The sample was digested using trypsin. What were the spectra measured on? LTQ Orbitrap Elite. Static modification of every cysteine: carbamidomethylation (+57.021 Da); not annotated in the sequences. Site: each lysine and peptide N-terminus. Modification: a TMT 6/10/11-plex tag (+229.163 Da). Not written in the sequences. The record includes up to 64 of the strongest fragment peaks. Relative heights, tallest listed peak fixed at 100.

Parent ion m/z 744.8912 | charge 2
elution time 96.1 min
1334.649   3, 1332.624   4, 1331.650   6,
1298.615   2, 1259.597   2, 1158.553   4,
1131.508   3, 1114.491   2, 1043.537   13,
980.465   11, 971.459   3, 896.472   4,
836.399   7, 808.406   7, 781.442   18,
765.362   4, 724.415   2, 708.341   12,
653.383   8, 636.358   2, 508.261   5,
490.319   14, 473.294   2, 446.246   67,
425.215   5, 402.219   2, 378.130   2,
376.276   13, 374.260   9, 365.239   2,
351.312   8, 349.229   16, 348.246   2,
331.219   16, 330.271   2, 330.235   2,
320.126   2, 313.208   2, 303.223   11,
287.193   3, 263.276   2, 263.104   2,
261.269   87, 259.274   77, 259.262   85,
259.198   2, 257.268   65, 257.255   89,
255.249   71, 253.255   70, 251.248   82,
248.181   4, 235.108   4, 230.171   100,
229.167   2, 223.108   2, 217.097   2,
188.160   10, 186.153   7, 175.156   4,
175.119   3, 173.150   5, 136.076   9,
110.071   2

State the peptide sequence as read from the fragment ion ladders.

The precursor, m/z 744.8912 with charge state 2+, has neutral mass 1487.768 Da.

Beginning at water plus a proton (19.018), read the y ions from the C-terminus:
y1 376.276: +357.258 = K(+229.16)
y2 490.319: +114.043 = N
y3 653.383: +163.064 = Y
y4 724.415: +71.032 = A
y5 781.442: +57.027 = G
y6 896.472: +115.030 = D
y7 1043.537: +147.065 = F
y8 1158.553: +115.016 = maybe D
Last y ion to whole peptide (MH+): 330.22 = T with the terminal +229.16

b ions: N-terminus first, starting mass one proton (1.007):
b1 331.219: +330.212 = T with the terminal +229.16
b2 446.246: +115.027 = maybe D
b4 708.341: +262.095 = maybe D + F, or M + M; order not shown
b5 765.362: +57.021 = G
b6 836.399: +71.037 = A
The last b ion falls 634.37 short of MH+ minus water, which corresponds to an unread stretch

These singly charged ions give only part of the sequence: T{115.027}FDGAYNK.

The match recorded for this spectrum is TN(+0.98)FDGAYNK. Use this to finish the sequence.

N(+0.98) accounts for the 115.027 gap (calc. 115.027).
Calculated mass 1487.766 Da; observed 1487.768 Da.

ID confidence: 0.99
Assignments:
  230.171 whole tag
  446.246 b2
  781.442 y5
  331.219 b1
  490.319 y2
  376.276 y1
  1043.537 y7
  708.341 b4
  303.223 a1
  136.076 immonium Y
  653.383 y3
  808.406 a6
  836.399 b6
  896.472 y6
  765.362 b5
  1158.553 y8
  473.294 y2-NH3
  724.415 y4
  636.358 y3-NH3